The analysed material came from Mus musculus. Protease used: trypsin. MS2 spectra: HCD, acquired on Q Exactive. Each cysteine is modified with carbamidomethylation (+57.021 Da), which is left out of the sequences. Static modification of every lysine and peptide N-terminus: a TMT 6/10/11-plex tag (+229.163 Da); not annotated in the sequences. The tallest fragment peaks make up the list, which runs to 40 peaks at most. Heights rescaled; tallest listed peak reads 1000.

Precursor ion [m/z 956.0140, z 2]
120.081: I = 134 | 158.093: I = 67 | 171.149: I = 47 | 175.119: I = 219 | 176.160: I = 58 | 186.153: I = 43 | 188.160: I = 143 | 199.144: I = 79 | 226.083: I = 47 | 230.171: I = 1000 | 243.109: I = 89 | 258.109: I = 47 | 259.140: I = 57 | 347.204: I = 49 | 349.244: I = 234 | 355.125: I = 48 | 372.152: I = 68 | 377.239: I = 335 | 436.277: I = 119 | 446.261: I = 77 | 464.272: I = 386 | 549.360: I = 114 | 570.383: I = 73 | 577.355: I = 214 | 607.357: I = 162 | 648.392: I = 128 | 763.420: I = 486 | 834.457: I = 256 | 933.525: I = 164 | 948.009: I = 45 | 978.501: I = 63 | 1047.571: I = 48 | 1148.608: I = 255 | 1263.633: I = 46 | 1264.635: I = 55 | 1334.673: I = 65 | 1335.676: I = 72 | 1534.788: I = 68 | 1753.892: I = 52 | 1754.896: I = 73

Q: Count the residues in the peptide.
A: The peptide has 15 residues.

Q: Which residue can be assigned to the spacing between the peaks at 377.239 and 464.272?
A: The difference is 87.033, which corresponds to serine (S), residue mass 87.032.

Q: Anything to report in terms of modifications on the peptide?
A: No, none.

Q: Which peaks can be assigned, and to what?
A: 175.119: y1; 347.204: y3; 607.357: y5; 978.501: y8; 1148.608: y10; 1263.633: y11; 1334.673: y12; 1534.788: y14; 377.239: b1; 464.272: b2; 577.355: b3; 648.392: b4; 763.420: b5; 834.457: b6; 933.525: b7; 1047.571: b8; 158.093: y1-NH3; 259.140: y2-NH3; 446.261: b2-H2O; 349.244: a1; 436.277: a2; 549.360: a3; 243.109: int. NQ; 258.109: int. QE; 372.152: int. NQE; 120.081: immonium F; 230.171: intact tag; 1264.635: y11 M+1; 1335.676: y12 M+1

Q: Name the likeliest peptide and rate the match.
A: FSLADAVNQEFLATR
Certainty: 99%

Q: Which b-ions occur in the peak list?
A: b1, b2, b3, b4, b5, b6, b7 and b8.

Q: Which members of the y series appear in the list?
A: y1, y3, y5, y8, y10, y11, y12 and y14.